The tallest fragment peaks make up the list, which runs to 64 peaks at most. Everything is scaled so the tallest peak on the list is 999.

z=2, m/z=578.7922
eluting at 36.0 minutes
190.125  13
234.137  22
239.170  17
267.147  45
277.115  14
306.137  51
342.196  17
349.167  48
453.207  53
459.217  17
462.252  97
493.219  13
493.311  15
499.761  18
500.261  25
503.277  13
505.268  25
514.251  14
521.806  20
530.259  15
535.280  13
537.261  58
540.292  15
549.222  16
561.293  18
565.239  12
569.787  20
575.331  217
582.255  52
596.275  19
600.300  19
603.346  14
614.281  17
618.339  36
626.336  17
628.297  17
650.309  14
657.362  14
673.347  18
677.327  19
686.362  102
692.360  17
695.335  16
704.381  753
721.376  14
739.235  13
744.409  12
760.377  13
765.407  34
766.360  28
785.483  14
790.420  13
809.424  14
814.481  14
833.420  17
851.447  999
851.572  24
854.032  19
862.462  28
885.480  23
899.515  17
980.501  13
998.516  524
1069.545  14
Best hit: SAFFELLDSK
Estimated probability: 0.99
Next best: none
Elemental formula: C54H81N11O17
Theoretical neutral mass: 1155.5812 Da
Precursor error: -9.8 ppm
Matched intensity: 78%
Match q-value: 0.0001
Protein match: Armadillo repeat-containing protein 8 (PDIGIT_LOCUS4169, A0A9W4XSG8)
Position in protein: 846-855
Species: Periconia digitata
Measured neutral mass: 1155.570 Da
Termini: one end was not made by the enzyme
Residues whose order the peaks leave open: D8-K10
Peak annotations: {"y7": 851.447, "y6": 704.381, "y8": 998.516, "y5": 575.331, "y6-H2O": 686.362, "y4": 462.252, "b4": 453.207, "b5": 582.255, "b3": 306.137, "y3": 349.167, "prec-H2O(2+)": 569.787, "b6-H2O": 677.327, "y8(2+)": 499.761, "y7-H2O": 833.420, "b6": 695.335, "FE internal": 277.115, "y9": 1069.545, "y9(2+)": 535.280, "b7-H2O": 790.420, "y8-H2O": 980.501}

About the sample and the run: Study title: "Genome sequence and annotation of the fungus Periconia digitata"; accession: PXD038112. Species: Periconia digitata. Sample details: strain: Y3 (CNCM I-4278); material: mycelium. Enzyme: trypsin. The instrument used was timsTOF Pro.